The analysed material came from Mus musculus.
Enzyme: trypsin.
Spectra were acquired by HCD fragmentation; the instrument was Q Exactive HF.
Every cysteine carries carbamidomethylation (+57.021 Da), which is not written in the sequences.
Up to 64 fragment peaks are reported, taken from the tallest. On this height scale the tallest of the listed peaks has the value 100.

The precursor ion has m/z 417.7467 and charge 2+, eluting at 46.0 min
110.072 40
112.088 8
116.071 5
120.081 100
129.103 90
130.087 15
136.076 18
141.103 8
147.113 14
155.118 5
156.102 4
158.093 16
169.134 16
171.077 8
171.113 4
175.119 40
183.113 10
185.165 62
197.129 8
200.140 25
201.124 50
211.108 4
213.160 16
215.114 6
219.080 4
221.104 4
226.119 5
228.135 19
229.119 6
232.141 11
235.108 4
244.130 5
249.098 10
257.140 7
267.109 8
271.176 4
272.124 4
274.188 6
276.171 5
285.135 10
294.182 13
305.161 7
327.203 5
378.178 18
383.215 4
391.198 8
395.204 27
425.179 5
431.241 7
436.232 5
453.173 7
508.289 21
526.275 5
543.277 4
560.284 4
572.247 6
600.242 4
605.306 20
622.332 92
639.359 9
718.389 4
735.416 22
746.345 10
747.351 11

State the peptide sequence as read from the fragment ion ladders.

Precursor at m/z 417.7467 and 2+, hence neutral mass 833.479 Da.

y ions, from the C-terminus, starting at water plus a proton (19.018):
y1 175.119: +156.101 = R
y2 232.141: +57.022 = G
y3 395.204: +163.063 = Y
y4 508.289: +113.085 = L/I
y5 622.332: +114.043 = N
y6 735.416: +113.084 = L/I
Between the last y ion and the whole peptide (MH+): 99.07 = V

The b ions, taken from the N-terminus, build up from a proton (1.007):
b2 213.160: +212.153 = a gap that fits L/I + V (order open)
b3 327.203: +114.043 = N

The peptide that matches is VLNIYGR, with a calculated mass of 833.476 Da. Caveat: nothing in these steps tells L from I.

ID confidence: 99%
Ion assignments:
175.119	y1
232.141	y2
395.204	y3
508.289	y4
622.332	y5
735.416	y6
213.160	b2
327.203	b3
158.093	y1-NH3
215.114	y2-NH3
378.178	y3-NH3
605.306	y5-NH3
718.389	y6-NH3
185.165	a2
391.198	int(NIY)
112.088	immonium R-NH3
136.076	immonium Y